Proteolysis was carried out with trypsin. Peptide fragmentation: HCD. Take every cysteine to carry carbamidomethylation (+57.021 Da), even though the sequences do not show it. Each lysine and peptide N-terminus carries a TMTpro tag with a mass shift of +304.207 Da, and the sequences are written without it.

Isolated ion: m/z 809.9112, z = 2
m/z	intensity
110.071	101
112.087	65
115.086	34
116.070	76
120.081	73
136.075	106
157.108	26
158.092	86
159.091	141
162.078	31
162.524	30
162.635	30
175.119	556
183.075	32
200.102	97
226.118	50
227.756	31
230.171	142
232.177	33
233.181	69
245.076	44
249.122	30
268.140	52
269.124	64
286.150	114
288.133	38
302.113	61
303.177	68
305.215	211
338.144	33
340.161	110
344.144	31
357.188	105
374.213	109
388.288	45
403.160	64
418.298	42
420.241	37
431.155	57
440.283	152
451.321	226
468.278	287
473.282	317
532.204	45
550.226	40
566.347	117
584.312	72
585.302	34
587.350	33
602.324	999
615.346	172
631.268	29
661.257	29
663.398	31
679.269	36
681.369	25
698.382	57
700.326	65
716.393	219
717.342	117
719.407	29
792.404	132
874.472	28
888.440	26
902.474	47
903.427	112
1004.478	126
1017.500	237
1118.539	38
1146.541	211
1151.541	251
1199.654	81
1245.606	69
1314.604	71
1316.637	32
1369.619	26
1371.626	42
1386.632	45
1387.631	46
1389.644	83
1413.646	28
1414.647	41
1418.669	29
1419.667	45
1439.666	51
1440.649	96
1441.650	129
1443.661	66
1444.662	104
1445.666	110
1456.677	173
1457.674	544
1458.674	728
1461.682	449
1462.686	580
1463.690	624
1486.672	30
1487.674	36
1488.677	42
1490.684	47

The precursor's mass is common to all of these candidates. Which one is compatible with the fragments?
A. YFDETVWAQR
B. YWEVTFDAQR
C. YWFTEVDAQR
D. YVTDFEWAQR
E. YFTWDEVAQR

E. Series b and y, matched ions: 9 for A, 7 for B, 9 for C, 7 for D and 16 for E.

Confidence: confident
Peak annotations:
* 602.324 = y(5)
* 175.119 = y(1)
* 473.282 = y(4)
* 468.278 = b(1)
* 1151.541 = y(9)
* 1017.500 = b(5)
* 716.393 = b(3)
* 305.215 = cleaved tag
* 1146.541 = b(6)
* 615.346 = b(2)
* 440.283 = a(1)
* 159.091 = W immonium
* 1004.478 = y(8)
* 286.150 = y(2)-NH3
* 903.427 = y(7)
* 374.213 = y(3)
* 136.075 = Y immonium
* 357.188 = y(3)-NH3
* 200.102 = internal AQ
* 158.092 = y(1)-NH3
* 120.081 = F immonium
* 584.312 = y(5)-H2O
* 1245.606 = b(7)
* 303.177 = y(2)
* 700.326 = y(6)-NH3
* 112.087 = R-NH3 immonium
* 403.160 = internal TWD
* 302.113 = internal WD
* 431.155 = internal WDE
* 698.382 = b(3)-H2O
* 902.474 = b(4)
* 532.204 = internal TWDE
* 245.076 = internal DE
* 550.226 = internal FTWD
* 1118.539 = a(6)
* 288.133 = internal TW
* 585.302 = y(5)-NH3
* 587.350 = a(2)
* 1316.637 = b(8)
* 344.144 = internal DEV
* 249.122 = internal FT
* 874.472 = a(4)
* 157.108 = y(1)-H2O